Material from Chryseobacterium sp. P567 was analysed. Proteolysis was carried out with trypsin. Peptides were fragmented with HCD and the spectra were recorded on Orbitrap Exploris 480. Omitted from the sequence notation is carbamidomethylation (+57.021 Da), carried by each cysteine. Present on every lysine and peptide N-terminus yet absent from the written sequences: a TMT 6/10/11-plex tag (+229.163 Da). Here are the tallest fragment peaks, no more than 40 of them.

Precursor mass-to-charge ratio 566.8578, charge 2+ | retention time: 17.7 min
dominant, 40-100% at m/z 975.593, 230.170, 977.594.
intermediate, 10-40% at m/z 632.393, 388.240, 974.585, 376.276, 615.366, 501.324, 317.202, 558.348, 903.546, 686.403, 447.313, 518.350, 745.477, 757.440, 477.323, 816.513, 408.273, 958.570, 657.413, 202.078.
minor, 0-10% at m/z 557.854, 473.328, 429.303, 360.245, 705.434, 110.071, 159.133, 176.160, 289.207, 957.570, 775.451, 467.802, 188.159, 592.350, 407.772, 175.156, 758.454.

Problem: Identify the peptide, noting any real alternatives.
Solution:
#1 SAINAAK, near certain

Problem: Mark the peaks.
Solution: {"230.170": "cleaved tag", "289.207": "a1", "317.202": "b1", "360.245": "a2", "376.276": "y1", "388.240": "b2", "429.303": "y2-H2O", "447.313": "y2", "473.328": "a3", "501.324": "b3", "518.350": "y3", "557.854": "p-H2O^2+", "558.348": "p-NH3^2+", "615.366": "b4", "632.393": "y4", "686.403": "b5", "745.477": "y5", "757.440": "b6", "816.513": "y6"}

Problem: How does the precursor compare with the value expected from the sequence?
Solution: Theoretical m/z 566.8582; mass error -0.6 ppm.

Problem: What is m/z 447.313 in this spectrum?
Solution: m/z 447.313, ion y2, the last 2 residues (AK), charge 1+.

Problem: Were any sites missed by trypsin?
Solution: Zero.